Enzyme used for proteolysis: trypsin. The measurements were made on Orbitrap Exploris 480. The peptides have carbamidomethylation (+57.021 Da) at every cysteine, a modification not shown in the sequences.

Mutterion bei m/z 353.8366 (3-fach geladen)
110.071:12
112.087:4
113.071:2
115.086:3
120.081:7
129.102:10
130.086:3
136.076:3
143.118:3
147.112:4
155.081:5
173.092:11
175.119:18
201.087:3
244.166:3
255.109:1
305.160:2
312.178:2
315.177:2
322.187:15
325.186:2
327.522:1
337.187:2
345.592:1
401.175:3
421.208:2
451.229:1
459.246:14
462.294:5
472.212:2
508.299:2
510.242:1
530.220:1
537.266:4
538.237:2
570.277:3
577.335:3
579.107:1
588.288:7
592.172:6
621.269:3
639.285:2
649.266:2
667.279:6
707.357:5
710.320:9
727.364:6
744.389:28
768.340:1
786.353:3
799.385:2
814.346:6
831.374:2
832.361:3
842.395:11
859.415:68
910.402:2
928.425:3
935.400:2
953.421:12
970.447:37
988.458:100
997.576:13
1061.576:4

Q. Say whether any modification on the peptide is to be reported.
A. No modification to report.

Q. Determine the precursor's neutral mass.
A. The value is 1058.488 Da, the product of (m/z − 1.00728) and 3.

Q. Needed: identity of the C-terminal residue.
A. Arginine, i.e. R.

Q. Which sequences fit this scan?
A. AEDREHFR (0.99)

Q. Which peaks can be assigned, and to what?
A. 175.119 is y_1 | 322.187 is y_2 | 459.246 is y_3 | 588.288 is y_4 | 744.389 is y_5 | 859.415 is y_6 | 988.458 is y_7 | 201.087 is b_2 | 472.212 is b_4 | 305.160 is y_2-NH3 | 570.277 is y_4-H2O | 727.364 is y_5-NH3 | 842.395 is y_6-NH3 | 421.208 is y_6-H2O++ | 970.447 is y_7-H2O | 173.092 is a_2 | 401.175 is internal EDR | 530.220 is internal EDRE | 538.237 is internal DREH | 110.071 is imm. H | 112.087 is imm. R-NH3 | 120.081 is imm. F

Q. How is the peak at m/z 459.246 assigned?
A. At m/z 459.246: y_3, corresponding to the last 3 residues (HFR), charge 1+.

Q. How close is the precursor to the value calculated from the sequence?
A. The theoretical value, m/z 353.8371, yields a relative error of -1.3 ppm.

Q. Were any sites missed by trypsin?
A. 1 missed, following R4.

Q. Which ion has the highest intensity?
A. That peak, m/z 988.458, is y_7: the last 7 residues (EDREHFR), charge 1+.